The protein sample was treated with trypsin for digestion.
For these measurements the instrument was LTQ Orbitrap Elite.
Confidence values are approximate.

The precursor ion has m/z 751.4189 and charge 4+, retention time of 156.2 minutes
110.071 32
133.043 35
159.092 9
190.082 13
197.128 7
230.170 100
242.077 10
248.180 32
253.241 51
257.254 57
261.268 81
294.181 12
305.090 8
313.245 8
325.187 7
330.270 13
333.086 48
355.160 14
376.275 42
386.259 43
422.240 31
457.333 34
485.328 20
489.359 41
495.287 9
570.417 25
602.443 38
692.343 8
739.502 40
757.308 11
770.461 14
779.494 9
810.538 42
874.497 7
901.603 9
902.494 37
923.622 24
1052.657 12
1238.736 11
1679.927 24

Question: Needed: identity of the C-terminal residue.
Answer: Lysine, written K.

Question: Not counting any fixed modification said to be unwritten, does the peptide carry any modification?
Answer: Modified: yes (carbamidomethylation on C3, a TMT 6/10/11-plex tag on K6 and a TMT 6/10/11-plex tag on K22).

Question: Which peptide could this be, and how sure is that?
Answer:
1. DGC[Carbamidomethyl]IVK[TMT6plex]PPVQPETNWEIAHLIK[TMT6plex]: 99%

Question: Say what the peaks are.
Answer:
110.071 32 Imm-H
133.043 35 Imm-C(cam)
159.092 9 Imm-W
190.082 13 none
197.128 7 none
230.170 100 intact tag
242.077 10 none
248.180 32 none
253.241 51 none
257.254 57 none
261.268 81 none
294.181 12 int. PPV
305.090 8 a3
313.245 8 none
325.187 7 int. PVQ
330.270 13 none
333.086 48 b3
355.160 14 int. QPE
376.275 42 y1
386.259 43 none
422.240 31 int. PPVQ
457.333 34 none
485.328 20 none
489.359 41 y2
495.287 9 none
570.417 25 int. IVK[TMT6plex]
602.443 38 y3
692.343 8 none
739.502 40 y4
757.308 11 int. PETNWE
770.461 14 none
779.494 9 none
810.538 42 y5
874.497 7 a6
901.603 9 none
902.494 37 b6
923.622 24 y6
1052.657 12 y7
1238.736 11 y8
1679.927 24 y12

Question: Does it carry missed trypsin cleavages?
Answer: It has none.